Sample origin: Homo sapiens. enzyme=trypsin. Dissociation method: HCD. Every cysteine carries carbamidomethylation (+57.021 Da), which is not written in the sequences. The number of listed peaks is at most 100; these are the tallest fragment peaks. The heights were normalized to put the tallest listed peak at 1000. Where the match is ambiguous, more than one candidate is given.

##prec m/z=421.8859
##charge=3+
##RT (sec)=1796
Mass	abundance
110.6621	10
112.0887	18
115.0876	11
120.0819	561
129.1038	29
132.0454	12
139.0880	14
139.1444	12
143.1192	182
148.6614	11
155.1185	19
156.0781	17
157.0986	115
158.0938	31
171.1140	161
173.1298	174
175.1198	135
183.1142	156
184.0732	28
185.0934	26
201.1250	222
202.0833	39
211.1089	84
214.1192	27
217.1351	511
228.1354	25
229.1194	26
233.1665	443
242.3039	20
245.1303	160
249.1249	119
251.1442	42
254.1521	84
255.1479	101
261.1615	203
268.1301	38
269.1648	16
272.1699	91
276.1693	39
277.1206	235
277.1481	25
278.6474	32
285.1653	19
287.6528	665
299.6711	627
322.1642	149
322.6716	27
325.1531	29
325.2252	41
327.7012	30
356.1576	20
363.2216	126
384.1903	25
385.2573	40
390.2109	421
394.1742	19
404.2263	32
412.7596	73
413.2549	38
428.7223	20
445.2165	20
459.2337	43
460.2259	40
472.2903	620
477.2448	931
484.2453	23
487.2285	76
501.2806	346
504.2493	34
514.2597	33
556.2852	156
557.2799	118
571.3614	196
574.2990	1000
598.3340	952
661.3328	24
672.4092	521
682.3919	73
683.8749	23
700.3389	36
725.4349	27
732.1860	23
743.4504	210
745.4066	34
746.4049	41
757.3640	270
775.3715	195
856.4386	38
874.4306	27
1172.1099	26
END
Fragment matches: y(1) = 175.1198; y(2) = 276.1693; y(3) = 390.2109; y(4) = 477.2448; y(5) = 574.2990; y(5)++ = 287.6528; y(6) = 661.3328; y(8) = 775.3715; y(11)+++ = 384.1903; b(2) = 261.1615; b(9) = 874.4306; y(1)-NH3 = 158.0938; y(4)-H2O = 459.2337; y(4)-NH3 = 460.2259; y(5)-H2O = 556.2852; y(5)-NH3 = 557.2799; y(5)-H2O++ = 278.6474; y(6)-H2O++ = 322.1642; y(7)-H2O = 700.3389; y(8)-H2O = 757.3640; y(9)-H2O = 856.4386; y(9)-H2O++ = 428.7223; a(2) = 233.1665; internal VG-CO = 129.1038; internal VG = 157.0986; internal SN-H2O = 184.0732; internal SP = 185.0934; internal EV-CO = 201.1250; internal SN = 202.0833; internal EV-H2O = 211.1089; internal VGG = 214.1192; internal EV = 229.1194; internal FE-CO = 249.1249; internal FE = 277.1206; imm(R-NH3) = 112.0887; imm(F) = 120.0819
Rank 1: LFEVGGSPSNTR
Est. probability: 99%
Molecular formula: C54H86N16O19 | Theoretical neutral mass: 1262.6255 Da | Error: +8.2 ppm | Bond coverage: 9 of 11 | Protein match: Serine/threonine-protein phosphatase 2B catalytic subunit gamma isoform (PPP3CC, P48454) | Protein positions: 97-108 | Organism: Homo sapiens | Precursor neutral mass: 1262.636 Da | Order not fixed by the main ion series: E3-V4
Probable co-eluting peptide: PFPPTQR, charge 2, m/z 421.73; its peaks: b(2) = 245.1303; y(3) = 404.2263; y(4) = 501.2806; y(5) = 598.3340; y(6) = 745.4066